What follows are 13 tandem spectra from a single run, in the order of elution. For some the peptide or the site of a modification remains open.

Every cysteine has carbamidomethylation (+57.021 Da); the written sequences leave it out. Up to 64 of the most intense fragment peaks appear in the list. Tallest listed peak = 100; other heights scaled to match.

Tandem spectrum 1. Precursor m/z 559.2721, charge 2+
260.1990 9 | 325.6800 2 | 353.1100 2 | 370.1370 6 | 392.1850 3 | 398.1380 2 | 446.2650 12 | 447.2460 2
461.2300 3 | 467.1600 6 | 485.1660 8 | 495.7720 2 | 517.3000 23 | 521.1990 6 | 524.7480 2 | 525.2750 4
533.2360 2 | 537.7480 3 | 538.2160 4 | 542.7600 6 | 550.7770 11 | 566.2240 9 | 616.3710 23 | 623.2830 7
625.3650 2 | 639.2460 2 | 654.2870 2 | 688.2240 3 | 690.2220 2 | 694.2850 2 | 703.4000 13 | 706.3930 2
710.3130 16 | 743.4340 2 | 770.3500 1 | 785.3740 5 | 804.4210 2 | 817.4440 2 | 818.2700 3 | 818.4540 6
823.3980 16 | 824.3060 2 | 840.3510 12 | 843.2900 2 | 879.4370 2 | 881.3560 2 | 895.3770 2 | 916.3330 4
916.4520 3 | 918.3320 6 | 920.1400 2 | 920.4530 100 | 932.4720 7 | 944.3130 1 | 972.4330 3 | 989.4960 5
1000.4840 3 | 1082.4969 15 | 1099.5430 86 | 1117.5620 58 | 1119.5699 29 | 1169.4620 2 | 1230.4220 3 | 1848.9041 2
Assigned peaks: 260.1990 y_2 +LK | 446.2650 y_4 +GE | 517.3000 y_5 +A | 616.3710 y_6 +V | 703.4000 y_7 +S | 817.4440 y_8 +N | 932.4720 y_9 +D | 989.4960 y_10 +G | 398.1380 b_4-NH3 | 485.1660 b_5-NH3 | 654.2870 b_7-H2O | 840.3510 b_9-H2O
Ranked matches:
#1 QGDNSVAGELK: 90%
Monoisotopic mass: 1116.5411 Da | Bonds covered: 8 of 10

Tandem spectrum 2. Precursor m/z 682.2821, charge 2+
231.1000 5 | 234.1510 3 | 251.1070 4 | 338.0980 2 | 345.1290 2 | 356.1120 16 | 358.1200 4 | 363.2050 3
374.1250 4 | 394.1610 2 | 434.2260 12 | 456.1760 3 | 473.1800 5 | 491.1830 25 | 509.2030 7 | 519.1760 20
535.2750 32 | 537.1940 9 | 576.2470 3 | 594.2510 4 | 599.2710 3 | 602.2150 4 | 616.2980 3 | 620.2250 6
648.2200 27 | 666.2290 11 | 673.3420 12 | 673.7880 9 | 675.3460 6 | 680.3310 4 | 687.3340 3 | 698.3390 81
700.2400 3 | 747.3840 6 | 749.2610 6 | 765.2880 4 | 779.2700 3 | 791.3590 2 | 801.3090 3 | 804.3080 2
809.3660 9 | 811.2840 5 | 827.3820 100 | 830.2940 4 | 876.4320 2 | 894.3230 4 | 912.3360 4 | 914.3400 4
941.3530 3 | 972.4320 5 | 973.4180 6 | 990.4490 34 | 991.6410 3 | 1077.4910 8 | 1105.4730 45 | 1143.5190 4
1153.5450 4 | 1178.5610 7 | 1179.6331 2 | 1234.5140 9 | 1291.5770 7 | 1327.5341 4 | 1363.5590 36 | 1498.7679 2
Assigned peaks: 434.2260 y_4 | 535.2750 y_5 +T | 698.3390 y_6 +Y | 827.3820 y_7 +E | 990.4490 y_8 +Y | 1105.4730 y_9 +D | 1234.5140 y_10 +E | 374.1250 b_3 +EED | 666.2290 b_5 +YE | 680.3310 y_6-H2O | 809.3660 y_7-H2O | 972.4320 y_8-H2O | 973.4180 y_8-NH3 | 356.1120 b_3-H2O | 519.1760 b_4-H2O | 648.2200 b_5-H2O | 811.2840 b_6-H2O | 912.3360 b_7-H2O | 231.1000 a_2 | 1363.5590 prec | 394.1610 internal EYT | 456.1760 internal YEY
Ranked matches:
#1 EEDYEYTAESK: 99%
Monoisotopic mass: 1362.5463 Da | Bonds covered: 7 of 10

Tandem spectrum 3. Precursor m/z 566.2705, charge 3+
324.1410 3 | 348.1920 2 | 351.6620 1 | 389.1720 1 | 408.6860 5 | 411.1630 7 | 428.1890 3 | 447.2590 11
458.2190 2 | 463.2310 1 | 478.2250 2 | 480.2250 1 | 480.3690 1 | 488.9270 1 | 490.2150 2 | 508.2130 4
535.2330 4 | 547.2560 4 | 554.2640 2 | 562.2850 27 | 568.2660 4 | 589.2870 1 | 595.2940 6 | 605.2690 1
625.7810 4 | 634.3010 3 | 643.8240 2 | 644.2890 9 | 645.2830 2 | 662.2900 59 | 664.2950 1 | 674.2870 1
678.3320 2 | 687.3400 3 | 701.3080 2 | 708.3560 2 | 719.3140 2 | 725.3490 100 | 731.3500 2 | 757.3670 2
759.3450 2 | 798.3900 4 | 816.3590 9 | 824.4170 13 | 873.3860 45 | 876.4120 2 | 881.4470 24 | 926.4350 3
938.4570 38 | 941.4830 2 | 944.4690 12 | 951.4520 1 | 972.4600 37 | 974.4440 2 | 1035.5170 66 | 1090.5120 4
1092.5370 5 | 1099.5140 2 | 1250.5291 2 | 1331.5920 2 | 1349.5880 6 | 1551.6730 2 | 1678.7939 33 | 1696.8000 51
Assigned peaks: 348.1920 y_3 +SNK | 447.2590 y_4 +V | 562.2850 y_5 +D | 725.3490 y_6 +Y | 824.4170 y_7 +V | 881.4470 y_8 +G | 938.4570 y_9 +G | 1035.5170 y_10 +P | 1092.5370 y_11 +G | 595.2940 y_12^2 +P | 643.8240 y_13^2 +P | 687.3400 y_14^2 +S | 411.1630 b_4 | 508.2130 b_5 +P | 605.2690 b_6 +P | 662.2900 b_7 +G | 759.3450 b_8 +P | 816.3590 b_9 +G | 408.6860 b_9^2 | 873.3860 b_10 +G | 972.4600 b_11 +V | 568.2660 b_12^2 +Y | 1250.5291 b_13 +D | 625.7810 b_13^2 | 1349.5880 b_14 +V | 678.3320 y_14-H2O^2 | 644.2890 b_7-H2O | 428.1890 b_10-H2O^2 | 1331.5920 b_14-H2O | 480.2250 a_5 | 731.3500 a_8 | 1696.8000 prec | 463.2310 internal PPGPGG
Ranked matches:
#1 GEHSPPGPGGVYDVSNK: 99%
Monoisotopic mass: 1695.7853 Da | Bonds covered: 12 of 16

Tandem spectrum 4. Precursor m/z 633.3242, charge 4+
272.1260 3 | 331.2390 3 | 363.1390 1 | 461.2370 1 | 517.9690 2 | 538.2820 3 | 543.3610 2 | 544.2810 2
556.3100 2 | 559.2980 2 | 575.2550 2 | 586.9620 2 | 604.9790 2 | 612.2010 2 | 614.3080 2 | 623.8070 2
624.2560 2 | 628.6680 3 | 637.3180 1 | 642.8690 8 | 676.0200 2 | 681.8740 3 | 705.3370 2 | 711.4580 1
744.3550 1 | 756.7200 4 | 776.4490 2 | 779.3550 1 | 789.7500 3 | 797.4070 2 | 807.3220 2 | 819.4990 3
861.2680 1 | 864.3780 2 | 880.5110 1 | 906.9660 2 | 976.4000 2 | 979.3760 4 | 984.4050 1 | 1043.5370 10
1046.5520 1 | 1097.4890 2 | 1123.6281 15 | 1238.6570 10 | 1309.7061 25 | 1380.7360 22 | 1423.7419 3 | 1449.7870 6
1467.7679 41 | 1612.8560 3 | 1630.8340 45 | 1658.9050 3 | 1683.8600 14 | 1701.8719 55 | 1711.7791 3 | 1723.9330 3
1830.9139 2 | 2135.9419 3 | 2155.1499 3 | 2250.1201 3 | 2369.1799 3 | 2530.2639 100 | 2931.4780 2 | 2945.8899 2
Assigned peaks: 331.2390 y_3 +LAK | 1043.5370 y_10 | 642.8690 y_12^2 +LK | 776.4490 y_15^2 +GPI | 517.9690 y_15^3 | 556.3100 y_16^3 +D | 1723.9330 y_17 +G | 756.7200 y_21^3 | 789.7500 y_22^3 +V | 807.3220 b_6 | 979.3760 b_8 +GD | 744.3550 b_13^2 | 2250.1201 y_21-H2O | 2530.2639 prec
Ranked matches:
#1 YVDEHYGDGPILKPASGREDLAK: 90%
Monoisotopic mass: 2529.2500 Da | Bonds covered: 8 of 22

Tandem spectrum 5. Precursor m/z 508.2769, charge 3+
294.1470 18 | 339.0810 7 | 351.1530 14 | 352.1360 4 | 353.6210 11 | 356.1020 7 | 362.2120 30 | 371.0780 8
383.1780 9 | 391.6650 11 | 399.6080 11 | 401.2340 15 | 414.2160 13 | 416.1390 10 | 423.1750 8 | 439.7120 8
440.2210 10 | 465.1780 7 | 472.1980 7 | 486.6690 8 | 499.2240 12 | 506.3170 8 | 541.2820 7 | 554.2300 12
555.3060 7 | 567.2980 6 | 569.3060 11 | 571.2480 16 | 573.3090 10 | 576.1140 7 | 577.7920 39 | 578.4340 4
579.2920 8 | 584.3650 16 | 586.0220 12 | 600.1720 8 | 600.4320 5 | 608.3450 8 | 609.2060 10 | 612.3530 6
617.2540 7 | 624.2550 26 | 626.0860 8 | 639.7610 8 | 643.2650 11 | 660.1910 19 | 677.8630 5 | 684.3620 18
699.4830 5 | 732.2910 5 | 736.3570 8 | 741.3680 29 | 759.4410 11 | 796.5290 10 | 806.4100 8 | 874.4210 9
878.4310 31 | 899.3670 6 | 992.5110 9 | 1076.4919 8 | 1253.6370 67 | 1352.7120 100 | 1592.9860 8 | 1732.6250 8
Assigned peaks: 571.2480 y_5 | 741.3680 y_7 +GI | 878.4310 y_8 +H | 439.7120 y_8^2 | 577.7920 y_10^2 +YL | 1253.6370 y_11 +V | 1352.7120 y_12 +V | 554.2300 y_5-NH3 | 414.2160 internal YLH
Ranked matches:
#1 AVVVYLHGIGDHSR: 90%
Monoisotopic mass: 1521.8052 Da | Bonds covered: 6 of 13

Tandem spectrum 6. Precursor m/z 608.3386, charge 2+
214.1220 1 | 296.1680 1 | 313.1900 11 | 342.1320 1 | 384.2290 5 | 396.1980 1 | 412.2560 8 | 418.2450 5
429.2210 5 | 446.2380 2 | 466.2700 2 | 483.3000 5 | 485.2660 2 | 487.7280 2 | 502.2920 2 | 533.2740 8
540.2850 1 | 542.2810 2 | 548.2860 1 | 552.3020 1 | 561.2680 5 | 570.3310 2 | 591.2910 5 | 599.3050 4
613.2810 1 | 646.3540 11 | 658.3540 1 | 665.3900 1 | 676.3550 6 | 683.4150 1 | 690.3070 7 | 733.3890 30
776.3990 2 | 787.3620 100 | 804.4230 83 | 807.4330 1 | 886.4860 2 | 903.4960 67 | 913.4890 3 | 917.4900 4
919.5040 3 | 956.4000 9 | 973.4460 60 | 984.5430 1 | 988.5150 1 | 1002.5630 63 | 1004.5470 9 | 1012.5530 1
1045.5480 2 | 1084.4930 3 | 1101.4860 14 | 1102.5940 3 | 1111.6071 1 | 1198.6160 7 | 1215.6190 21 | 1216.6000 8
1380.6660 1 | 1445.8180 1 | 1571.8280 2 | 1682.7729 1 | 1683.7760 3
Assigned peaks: 418.2450 y_4 | 533.2740 y_5 +D | 646.3540 y_6 +I | 733.3890 y_7 +S | 804.4230 y_8 +A | 903.4960 y_9 +V | 1002.5630 y_10 +V | 214.1220 b_2 +NV | 313.1900 b_3 +V | 412.2560 b_4 +V | 483.3000 b_5 +A | 570.3310 b_6 +S | 683.4150 b_7 +I | 984.5430 y_10-H2O | 296.1680 b_3-NH3 | 466.2700 b_5-NH3
Ranked matches:
#1 NVVVASIDSGVR: 99%
Monoisotopic mass: 1214.6619 Da | Bonds covered: 7 of 11

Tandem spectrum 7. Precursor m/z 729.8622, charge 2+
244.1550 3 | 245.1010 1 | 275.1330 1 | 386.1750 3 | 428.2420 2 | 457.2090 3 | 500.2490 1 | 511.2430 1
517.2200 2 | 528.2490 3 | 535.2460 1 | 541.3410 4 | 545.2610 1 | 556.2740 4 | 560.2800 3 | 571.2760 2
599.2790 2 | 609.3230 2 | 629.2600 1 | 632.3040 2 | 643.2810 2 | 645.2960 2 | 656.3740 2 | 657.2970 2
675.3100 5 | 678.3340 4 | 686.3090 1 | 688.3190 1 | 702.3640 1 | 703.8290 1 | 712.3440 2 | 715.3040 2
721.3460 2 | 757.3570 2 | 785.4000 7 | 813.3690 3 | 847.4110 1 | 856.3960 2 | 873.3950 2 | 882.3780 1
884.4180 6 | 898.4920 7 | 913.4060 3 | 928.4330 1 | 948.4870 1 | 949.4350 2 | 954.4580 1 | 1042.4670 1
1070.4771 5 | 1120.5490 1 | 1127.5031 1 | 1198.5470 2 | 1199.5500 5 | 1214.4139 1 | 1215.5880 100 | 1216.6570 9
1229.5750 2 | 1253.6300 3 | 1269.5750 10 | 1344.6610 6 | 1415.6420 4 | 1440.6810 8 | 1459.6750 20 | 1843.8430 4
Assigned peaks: 541.3410 y_5 | 656.3740 y_6 +D | 785.4000 y_7 +E | 898.4920 y_8 +L | 1344.6610 y_12 | 657.2970 b_6-NH3 | 1198.5470 b_11-NH3 | 721.3460 prec-NH3^2
Ranked matches:
#1 NEPGYLEDPTVPK: 90%
Monoisotopic mass: 1457.7038 Da | Bonds covered: 5 of 12

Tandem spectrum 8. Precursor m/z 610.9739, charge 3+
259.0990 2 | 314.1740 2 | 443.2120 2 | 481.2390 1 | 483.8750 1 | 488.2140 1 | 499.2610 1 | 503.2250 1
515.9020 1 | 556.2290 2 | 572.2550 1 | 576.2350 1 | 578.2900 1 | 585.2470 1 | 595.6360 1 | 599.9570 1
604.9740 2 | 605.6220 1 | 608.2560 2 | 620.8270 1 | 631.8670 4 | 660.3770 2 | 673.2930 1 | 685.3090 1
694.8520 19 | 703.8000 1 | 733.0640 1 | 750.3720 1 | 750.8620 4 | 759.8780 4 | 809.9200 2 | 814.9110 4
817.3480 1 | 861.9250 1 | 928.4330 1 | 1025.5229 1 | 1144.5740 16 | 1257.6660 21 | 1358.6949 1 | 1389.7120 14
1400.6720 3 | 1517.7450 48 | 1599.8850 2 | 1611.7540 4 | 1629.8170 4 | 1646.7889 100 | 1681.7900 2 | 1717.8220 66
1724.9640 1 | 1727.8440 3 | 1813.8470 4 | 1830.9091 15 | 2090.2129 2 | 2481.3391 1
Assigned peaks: 1144.5740 y_9 | 1257.6660 y_10 +I | 694.8520 y_11^2 +M | 1517.7450 y_12 +E | 1646.7889 y_13 +E | 1717.8220 y_14 +A | 314.1740 b_3 +LAE | 443.2120 b_4 +E | 620.8270 y_10-NH3^2 | 750.3720 y_12-H2O^2 | 750.8620 y_12-NH3^2 | 604.9740 prec-H2O^3 | 1830.9091 prec
Ranked matches:
#1 LAEEMINEEINDVRR: 90%
Monoisotopic mass: 1829.8942 Da | Bonds covered: 6 of 14

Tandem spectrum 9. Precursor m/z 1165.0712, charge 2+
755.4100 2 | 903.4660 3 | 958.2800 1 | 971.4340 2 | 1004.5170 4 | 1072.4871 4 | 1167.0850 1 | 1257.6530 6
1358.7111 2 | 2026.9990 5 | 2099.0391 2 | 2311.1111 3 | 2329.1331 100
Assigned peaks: 903.4660 y_8 | 1004.5170 y_9 +T | 1257.6530 y_12 +PGV | 1358.7111 y_13 +T | 2099.0391 y_21 | 971.4340 b_10 | 1072.4871 b_11 +T | 2329.1331 prec
Ranked matches:
#1 TEAPASDDALTPGVTPTCPSLTK: 60%
#2 something else: 40%

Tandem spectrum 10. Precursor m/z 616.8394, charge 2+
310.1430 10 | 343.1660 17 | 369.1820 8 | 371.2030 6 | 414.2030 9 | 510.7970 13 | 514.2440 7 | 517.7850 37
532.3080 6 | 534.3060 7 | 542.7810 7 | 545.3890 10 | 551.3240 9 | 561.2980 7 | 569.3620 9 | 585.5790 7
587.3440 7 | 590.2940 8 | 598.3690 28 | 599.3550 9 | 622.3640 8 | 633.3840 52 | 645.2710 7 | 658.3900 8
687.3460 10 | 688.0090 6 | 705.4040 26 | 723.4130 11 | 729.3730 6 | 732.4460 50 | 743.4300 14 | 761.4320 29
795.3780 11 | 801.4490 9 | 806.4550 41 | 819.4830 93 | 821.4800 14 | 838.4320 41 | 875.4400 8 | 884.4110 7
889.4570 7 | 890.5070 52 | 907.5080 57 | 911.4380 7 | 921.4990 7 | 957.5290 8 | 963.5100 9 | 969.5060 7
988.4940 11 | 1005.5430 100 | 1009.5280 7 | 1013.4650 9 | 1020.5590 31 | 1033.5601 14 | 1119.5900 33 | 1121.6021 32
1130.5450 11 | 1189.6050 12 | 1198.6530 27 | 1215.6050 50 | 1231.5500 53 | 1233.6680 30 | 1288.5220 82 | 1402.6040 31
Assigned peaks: 633.3840 y_5 | 732.4460 y_6 +V | 819.4830 y_7 +S | 890.5070 y_8 +A | 1005.5430 y_9 +D | 1119.5900 y_10 +N | 343.1660 b_3 +IND | 414.2030 b_4 +A | 988.4940 y_9-NH3
Ranked matches:
#1 INDASVTMLLR: 99%
Monoisotopic mass: 1231.6595 Da | Bonds covered: 6 of 10

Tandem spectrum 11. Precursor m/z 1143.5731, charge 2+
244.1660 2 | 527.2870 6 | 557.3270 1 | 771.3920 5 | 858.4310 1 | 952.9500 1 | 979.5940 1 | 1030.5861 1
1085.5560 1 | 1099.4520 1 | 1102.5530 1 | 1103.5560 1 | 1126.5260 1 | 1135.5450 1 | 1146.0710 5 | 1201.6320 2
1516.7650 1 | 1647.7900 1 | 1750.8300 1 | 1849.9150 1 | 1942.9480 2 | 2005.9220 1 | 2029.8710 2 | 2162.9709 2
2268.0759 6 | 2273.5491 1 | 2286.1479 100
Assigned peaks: 244.1660 y_2 +PK | 527.2870 y_5 +PAD | 1102.5530 y_10 | 1201.6320 y_11 +V | 771.3920 b_7 | 858.4310 b_8 +S | 1085.5560 b_10 +QV | 1103.5560 y_10 M+1
Ranked matches:
#1 LIDESNVSQVVVM(+15.99)DTIPADPK: 90%
Monoisotopic mass: 2285.1461 Da | Bonds covered: 6 of 20

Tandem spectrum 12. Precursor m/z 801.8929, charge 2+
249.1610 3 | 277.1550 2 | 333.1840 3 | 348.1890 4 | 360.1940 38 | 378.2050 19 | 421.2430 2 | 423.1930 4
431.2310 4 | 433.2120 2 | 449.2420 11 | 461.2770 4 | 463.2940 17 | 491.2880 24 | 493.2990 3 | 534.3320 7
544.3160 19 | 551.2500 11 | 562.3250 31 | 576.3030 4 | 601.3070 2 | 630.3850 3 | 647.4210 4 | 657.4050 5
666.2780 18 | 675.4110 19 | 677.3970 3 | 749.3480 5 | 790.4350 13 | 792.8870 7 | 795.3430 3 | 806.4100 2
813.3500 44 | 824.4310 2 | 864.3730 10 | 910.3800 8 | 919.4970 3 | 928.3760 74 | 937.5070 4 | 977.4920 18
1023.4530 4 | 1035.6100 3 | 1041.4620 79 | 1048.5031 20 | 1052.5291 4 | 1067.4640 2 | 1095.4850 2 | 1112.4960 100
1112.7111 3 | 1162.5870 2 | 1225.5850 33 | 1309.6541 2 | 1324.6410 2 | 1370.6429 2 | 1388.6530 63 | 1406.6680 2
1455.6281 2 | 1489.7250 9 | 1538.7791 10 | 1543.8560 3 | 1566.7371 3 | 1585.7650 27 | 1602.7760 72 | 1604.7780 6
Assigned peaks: 423.1930 y_3 +EM(+15.99)K | 551.2500 y_4 +Q | 666.2780 y_5 +D | 813.3500 y_6 +F | 928.3760 y_7 +D | 1041.4620 y_8 +L | 1112.4960 y_9 +A | 1225.5850 y_10 +I | 1388.6530 y_11 +Y | 378.2050 b_3 +LTY | 491.2880 b_4 +I | 562.3250 b_5 +A | 675.4110 b_6 +L | 790.4350 b_7 +D | 937.5070 b_8 +F | 1052.5291 b_9 +D | 749.3480 y_6-CH4SO | 795.3430 y_6-H2O | 864.3730 y_7-CH4SO | 1023.4530 y_8-H2O | 1048.5031 y_9-CH4SO | 1095.4850 y_9-NH3 | 1324.6410 y_11-CH4SO | 1370.6429 y_11-H2O | 360.1940 b_3-H2O | 544.3160 b_5-H2O | 657.4050 b_6-H2O | 919.4970 b_8-H2O | 1162.5870 b_10-H2O | 463.2940 a_4 | 534.3320 a_5 | 792.8870 prec-H2O^2 | 1602.7760 prec | 249.1610 internal YI-CO | 277.1550 internal YI | 449.2420 internal TYIA | 461.2770 internal YIAL
Ranked matches:
#1 LTYIALDFDQEM(+15.99)K: 99%
Monoisotopic mass: 1601.7647 Da | Bonds covered: 9 of 12

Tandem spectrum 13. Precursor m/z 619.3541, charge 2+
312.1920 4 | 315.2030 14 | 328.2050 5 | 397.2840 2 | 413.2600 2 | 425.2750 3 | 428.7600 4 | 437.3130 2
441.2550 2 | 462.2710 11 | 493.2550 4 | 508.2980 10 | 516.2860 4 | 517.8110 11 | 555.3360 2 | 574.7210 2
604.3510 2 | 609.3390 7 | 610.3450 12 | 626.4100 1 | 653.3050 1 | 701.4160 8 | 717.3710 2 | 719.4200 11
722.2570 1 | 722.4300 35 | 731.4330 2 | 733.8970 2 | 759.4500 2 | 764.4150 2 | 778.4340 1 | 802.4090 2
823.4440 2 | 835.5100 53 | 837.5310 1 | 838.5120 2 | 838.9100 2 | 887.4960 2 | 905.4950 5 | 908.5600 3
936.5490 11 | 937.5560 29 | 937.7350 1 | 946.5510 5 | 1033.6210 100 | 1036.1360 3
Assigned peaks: 315.2030 y_3 +PAK | 462.2710 y_4 +F | 609.3390 y_5 +F | 722.4300 y_6 +L | 835.5100 y_7 +I | 936.5490 y_8 +T | 1033.6210 y_9 +P | 516.2860 b_5 | 508.2980 y_9-H2O^2 | 905.4950 b_8-H2O | 610.3450 prec-H2O^2 | 312.1920 internal PTI | 425.2750 internal PTIL
Ranked matches:
#1 GFPTILFFPAK: 99%
Monoisotopic mass: 1236.6907 Da | Bonds covered: 7 of 10

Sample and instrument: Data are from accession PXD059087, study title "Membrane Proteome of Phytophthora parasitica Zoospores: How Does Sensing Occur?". The sample derives from Phytophthora nicotianae. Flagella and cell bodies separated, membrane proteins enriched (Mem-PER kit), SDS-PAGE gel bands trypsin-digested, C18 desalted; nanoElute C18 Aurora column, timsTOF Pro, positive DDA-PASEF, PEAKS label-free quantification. Sample conditions: material: zoospore flagella membrane fraction; time: zoospore stage; medium: V8 liquid medium, then 2% water agar for 7 days, zoospores released in water; extract: membrane-enriched (Mem-PER), SDS-PAGE gel band in-gel tryptic digest. enzyme=trypsin. The mass spectrometer was timsTOF Pro.